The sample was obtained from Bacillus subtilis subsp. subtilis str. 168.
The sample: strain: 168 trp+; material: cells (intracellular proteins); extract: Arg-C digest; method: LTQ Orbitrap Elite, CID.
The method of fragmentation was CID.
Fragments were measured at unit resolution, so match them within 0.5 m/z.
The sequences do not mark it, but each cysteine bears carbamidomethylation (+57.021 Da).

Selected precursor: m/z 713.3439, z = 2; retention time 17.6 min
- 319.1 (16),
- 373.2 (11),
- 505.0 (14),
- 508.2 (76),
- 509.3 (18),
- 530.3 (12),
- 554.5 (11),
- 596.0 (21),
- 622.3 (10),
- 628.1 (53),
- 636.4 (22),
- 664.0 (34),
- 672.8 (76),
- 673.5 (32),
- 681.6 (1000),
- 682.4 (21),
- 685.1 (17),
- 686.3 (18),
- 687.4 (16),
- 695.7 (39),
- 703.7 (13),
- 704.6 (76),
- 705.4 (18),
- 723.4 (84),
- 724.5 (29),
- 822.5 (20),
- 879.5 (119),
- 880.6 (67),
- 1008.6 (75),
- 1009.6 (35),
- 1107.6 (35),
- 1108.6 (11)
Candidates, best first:
1. GNM[Oxidation]VEGVSKGFER (confidence 99%)
Modifications: oxidation on M3; Calculated monoisotopic mass: 1424.6718 Da; Mass error: +1.0 ppm; Explained intensity: 31%; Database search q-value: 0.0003; Species: Bacillus subtilis; Neutral mass: 1424.673 Da; Stretches of unproven order: G1-N2, G6-V7, G10-R13
Identified fragments: 508.2: y(4) | 509.3: y(4) iso1 | 628.1: y(11)^2 | 636.4: y(5) | 686.3: b(7)-NH3 | 723.4: y(6) | 724.5: y(6) iso1 | 879.5: y(8) | 880.6: y(8) iso1 | 1008.6: y(9) | 1009.6: y(9) iso1 | 1107.6: y(10) | 1108.6: y(10) iso1